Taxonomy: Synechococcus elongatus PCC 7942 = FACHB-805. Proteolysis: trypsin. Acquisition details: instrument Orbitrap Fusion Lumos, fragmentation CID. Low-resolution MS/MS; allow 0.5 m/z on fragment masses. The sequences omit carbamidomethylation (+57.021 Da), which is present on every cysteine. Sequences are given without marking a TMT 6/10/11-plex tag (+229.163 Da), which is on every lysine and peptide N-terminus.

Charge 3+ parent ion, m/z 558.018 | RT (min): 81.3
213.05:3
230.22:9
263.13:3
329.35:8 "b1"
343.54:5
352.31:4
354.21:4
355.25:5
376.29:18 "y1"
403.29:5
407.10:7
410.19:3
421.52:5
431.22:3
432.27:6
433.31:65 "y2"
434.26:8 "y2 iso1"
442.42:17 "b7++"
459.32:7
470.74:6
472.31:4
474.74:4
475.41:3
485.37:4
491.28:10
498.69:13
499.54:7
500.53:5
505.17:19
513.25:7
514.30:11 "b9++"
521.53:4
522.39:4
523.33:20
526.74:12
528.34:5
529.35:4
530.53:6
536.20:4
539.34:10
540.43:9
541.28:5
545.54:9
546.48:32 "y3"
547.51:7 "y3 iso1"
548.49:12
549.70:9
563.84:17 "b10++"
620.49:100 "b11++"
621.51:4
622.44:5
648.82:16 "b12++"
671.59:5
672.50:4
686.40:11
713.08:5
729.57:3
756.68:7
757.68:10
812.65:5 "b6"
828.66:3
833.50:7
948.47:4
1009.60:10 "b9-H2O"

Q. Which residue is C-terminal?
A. The residue is lysine (K).

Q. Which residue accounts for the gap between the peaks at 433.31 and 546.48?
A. The peaks are 113.17 apart, matching leucine or isoleucine (L/I) with residue mass 113.08.

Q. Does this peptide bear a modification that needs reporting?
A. Modifications to report: none.

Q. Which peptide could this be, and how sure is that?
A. VGDVLVAGSVLGK
Conf.: 99%
Runners-up: n/a

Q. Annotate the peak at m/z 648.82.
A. m/z 648.82 is identified as b12++, representing the first 12 residues (VGDVLVAGSVLG), charge 2+.

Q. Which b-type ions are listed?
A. b1, b6, b7, b9, b10, b11 and b12.

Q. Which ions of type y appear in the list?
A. y1, y2 and y3.